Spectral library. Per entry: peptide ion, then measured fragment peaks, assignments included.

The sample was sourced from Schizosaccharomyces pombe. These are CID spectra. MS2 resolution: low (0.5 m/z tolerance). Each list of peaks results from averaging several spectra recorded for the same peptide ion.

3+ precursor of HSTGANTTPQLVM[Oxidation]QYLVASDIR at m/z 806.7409
x:288.20 I:30 ion:y2 / x:403.40 I:38 ion:y3
x:472.50 I:5 / x:473.20 I:6 ion:y4-NH3
x:490.30 I:56 ion:y4 / x:532.80 I:10 ion:y9(2+)
x:543.30 I:8 ion:y5-H2O / x:561.30 I:68 ion:y5
x:562.40 I:12 ion:y5 M+1 / x:565.00 I:7
x:588.50 I:5 / x:604.30 I:10 ion:b12(2+)
x:642.30 I:13 / x:645.40 I:9
x:651.60 I:6 / x:660.40 I:40 ion:y6
x:669.40 I:8 / x:682.50 I:16
x:686.50 I:5 / x:700.50 I:6
x:705.60 I:7 / x:713.50 I:14
x:734.40 I:7 / x:750.20 I:15
x:753.60 I:22 / x:756.80 I:6
x:758.00 I:5 / x:765.60 I:21
x:770.10 I:36 / x:771.50 I:64
x:773.50 I:32 ion:y7 / x:774.70 I:10
x:776.30 I:9 ion:y13(2+) / x:777.50 I:6
x:780.40 I:31 / x:785.30 I:11
x:788.40 I:33 / x:789.40 I:20
x:790.40 I:14 / x:791.80 I:18
x:792.60 I:5 / x:794.70 I:38
x:795.70 I:10 / x:797.20 I:20
x:815.00 I:10 / x:823.50 I:12 ion:b15(2+)
x:825.40 I:29 / x:858.60 I:16
x:861.70 I:8 / x:870.80 I:27
x:871.70 I:14 / x:880.10 I:32 ion:b16(2+)
x:880.70 I:11 / x:896.60 I:7
x:907.00 I:13 / x:907.60 I:17
x:911.90 I:16 / x:920.80 I:59
x:921.80 I:22 / x:929.40 I:54 ion:b17(2+)
x:934.50 I:8 / x:936.60 I:10 ion:y8
x:942.50 I:16 / x:947.30 I:26
x:949.20 I:10 / x:952.70 I:7
x:956.40 I:71 / x:957.70 I:12
x:959.70 I:8 / x:964.90 I:100 ion:b18(2+)
x:983.20 I:6 ion:y17(2+) / x:991.60 I:8
x:992.50 I:7 / x:999.70 I:62 ion:b19-H2O(2+)
x:1001.00 I:10 / x:1001.60 I:10
x:1008.80 I:52 ion:b19(2+) / x:1037.20 I:12
x:1065.50 I:8 / x:1066.60 I:21
x:1084.60 I:6 / x:1113.90 I:30
x:1122.70 I:45 ion:b21(2+) / x:1123.50 I:13
x:1125.30 I:7 / x:1208.40 I:7
x:1211.60 I:15 ion:y10 / x:1212.70 I:8 ion:y10 M+1
x:1219.80 I:5 / x:1310.60 I:8 ion:y11
Confidence: high, 99%

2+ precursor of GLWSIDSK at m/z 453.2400
x:143.00 I:7 / x:159.00 I:3 ion:immonium W
x:171.20 I:11 ion:b2 / x:187.20 I:6
x:208.90 I:3 / x:213.00 I:3
x:234.20 I:10 ion:y2 / x:269.00 I:2
x:269.60 I:3 / x:272.80 I:1
x:274.30 I:2 / x:282.30 I:2
x:286.00 I:1 / x:288.20 I:2
x:303.00 I:2 / x:322.40 I:3
x:337.30 I:2 / x:338.90 I:6
x:341.00 I:2 / x:342.30 I:1
x:347.50 I:2 / x:349.30 I:6 ion:y3
x:357.00 I:8 / x:359.50 I:6
x:362.10 I:1 / x:363.10 I:2
x:365.40 I:1 / x:368.20 I:61 ion:y6(2+)
x:373.00 I:1 / x:379.60 I:1
x:382.50 I:3 / x:387.30 I:3
x:389.30 I:3 / x:397.70 I:5
x:399.20 I:5 / x:402.20 I:2
x:406.50 I:1 / x:410.40 I:1
x:412.40 I:8 / x:413.50 I:2
x:414.50 I:5 / x:417.70 I:17
x:419.20 I:2 / x:421.30 I:3
x:422.40 I:7 / x:425.00 I:2
x:430.60 I:5 / x:431.50 I:5
x:432.30 I:3 / x:435.30 I:53
x:436.10 I:1 / x:438.20 I:9
x:440.80 I:5 / x:444.20 I:60
x:444.80 I:14 / x:446.60 I:11
x:462.30 I:5 ion:y4 / x:475.80 I:2
x:497.60 I:1 / x:502.40 I:2
x:505.50 I:1 / x:506.70 I:2
x:511.50 I:2 / x:519.60 I:3
x:522.20 I:3 / x:527.10 I:3
x:529.00 I:2 / x:531.50 I:3
x:534.60 I:3 / x:540.10 I:2
x:542.30 I:2 / x:544.30 I:3
x:545.20 I:2 / x:547.40 I:1
x:548.70 I:5 / x:549.40 I:29 ion:y5
x:557.30 I:5 ion:b5 / x:563.60 I:3
x:565.30 I:8 / x:571.10 I:6
x:572.60 I:5 / x:577.30 I:2
x:588.40 I:1 / x:592.30 I:2
x:593.20 I:5 / x:595.30 I:2
x:604.10 I:1 / x:605.80 I:1
x:607.80 I:1 / x:615.30 I:2
x:619.50 I:1 / x:622.40 I:4
x:654.30 I:2 / x:672.30 I:8 ion:b6
x:682.40 I:2 / x:693.80 I:3
x:694.30 I:13 / x:703.60 I:2
x:735.30 I:100 ion:y6 / x:736.40 I:5 ion:y6 M+1
Confidence: high, 99%

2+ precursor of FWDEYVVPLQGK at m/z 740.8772
x:306.10 I:2 ion:a2 / x:314.30 I:2
x:315.20 I:2 / x:332.30 I:2 ion:y3
x:334.20 I:6 ion:b2 / x:339.30 I:3
x:366.30 I:1 / x:392.20 I:1
x:396.10 I:1 / x:408.30 I:2
x:410.20 I:1 / x:414.30 I:2
x:438.30 I:1 / x:445.30 I:2
x:449.30 I:6 ion:b3 / x:473.10 I:2
x:515.30 I:1 / x:520.30 I:1
x:524.30 I:4 ion:y5-H2O / x:525.30 I:2
x:537.00 I:1 / x:539.40 I:1
x:542.30 I:100 ion:y5 / x:543.40 I:11 ion:y5 M+1
x:548.30 I:2 / x:550.50 I:2
x:554.90 I:1 / x:560.10 I:2
x:566.00 I:1 / x:573.20 I:1
x:578.30 I:6 ion:b4 / x:592.60 I:1
x:594.30 I:2 / x:606.20 I:1
x:608.40 I:1 / x:620.30 I:2
x:623.30 I:2 / x:638.30 I:1
x:641.40 I:42 ion:y6 / x:642.50 I:6 ion:y6 M+1
x:645.40 I:1 / x:647.30 I:1
x:648.30 I:2 / x:654.20 I:2
x:659.10 I:2 / x:661.10 I:1
x:665.50 I:2 / x:674.90 I:1
x:677.40 I:1 / x:679.20 I:1
x:693.30 I:3 / x:695.30 I:3
x:696.30 I:2 / x:697.60 I:2
x:701.30 I:3 / x:704.90 I:14
x:706.10 I:4 / x:707.60 I:2
x:709.80 I:4 / x:713.10 I:4
x:714.40 I:2 / x:723.30 I:11 ion:b5-H2O
x:729.80 I:2 / x:753.30 I:3
x:758.50 I:1 / x:792.10 I:3
x:793.20 I:3 / x:794.40 I:1
x:795.20 I:3 / x:806.50 I:2
x:812.30 I:3 ion:a6 / x:822.20 I:6 ion:b6-H2O
x:824.40 I:1 / x:825.70 I:1
x:840.30 I:27 ion:b6 / x:841.40 I:6 ion:b6 M+1
x:874.80 I:1 / x:880.80 I:1
x:894.20 I:2 / x:896.00 I:2
x:903.40 I:15 ion:y8 / x:904.60 I:4 ion:y8 M+1
x:910.80 I:2 / x:911.40 I:4 ion:a7
x:921.40 I:7 ion:b7-H2O / x:922.40 I:2 ion:b7-H2O M+1
x:933.50 I:2 / x:939.30 I:53 ion:b7
x:940.30 I:12 ion:b7 M+1 / x:1032.50 I:6 ion:y9
x:1033.60 I:2 ion:y9 M+1 / x:1035.90 I:2
x:1147.60 I:17 ion:y10 / x:1148.60 I:6 ion:y10 M+1
x:1149.60 I:3 / x:1178.70 I:1
x:1277.60 I:9 ion:b10 / x:1278.60 I:3 ion:b10 M+1
Confidence: high, 99%

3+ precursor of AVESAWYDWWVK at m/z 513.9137
x:159.20 I:4 ion:immonium W / x:171.00 I:12 ion:b2
x:186.80 I:6 / x:215.00 I:5
x:246.30 I:6 ion:y2 / x:298.20 I:5
x:322.60 I:23 ion:b6(2+) / x:326.80 I:3
x:367.30 I:32 ion:y5(2+) / x:381.60 I:12
x:390.40 I:35 / x:396.30 I:4
x:398.20 I:4 / x:400.10 I:6
x:404.40 I:10 ion:b7(2+) / x:412.00 I:8
x:415.10 I:8 / x:423.90 I:4
x:432.30 I:16 ion:y3 / x:436.50 I:5
x:438.10 I:6 / x:439.80 I:9 ion:y6-H2O(2+)
x:441.30 I:7 / x:448.90 I:57 ion:y6(2+)
x:456.10 I:9 / x:458.30 I:8 ion:b5
x:465.20 I:13 / x:467.90 I:11
x:469.10 I:6 / x:469.80 I:14
x:474.30 I:9 / x:477.40 I:13
x:478.30 I:9 / x:482.00 I:7
x:486.20 I:9 / x:527.30 I:9
x:569.30 I:24 / x:579.10 I:7
x:599.70 I:4 / x:609.30 I:14
x:618.40 I:35 ion:y4 / x:619.20 I:16
x:622.80 I:7 / x:626.60 I:13
x:633.50 I:10 / x:639.20 I:13
x:641.10 I:5 / x:644.30 I:54 ion:b6
x:645.40 I:15 ion:b6 M+1 / x:648.60 I:15
x:655.40 I:12 / x:662.60 I:6
x:663.40 I:8 / x:667.30 I:8
x:668.00 I:6 / x:676.70 I:17
x:678.90 I:13 / x:683.30 I:6
x:685.40 I:60 ion:y10(2+) / x:690.20 I:8
x:697.50 I:37 ion:b11(2+) / x:704.10 I:5
x:733.40 I:100 ion:y5 / x:734.40 I:33 ion:y5 M+1
x:735.50 I:11 / x:807.20 I:10
x:896.60 I:57 ion:y6 / x:897.60 I:23 ion:y6 M+1
x:922.60 I:5 / x:1293.90 I:9
Confidence: high, 99%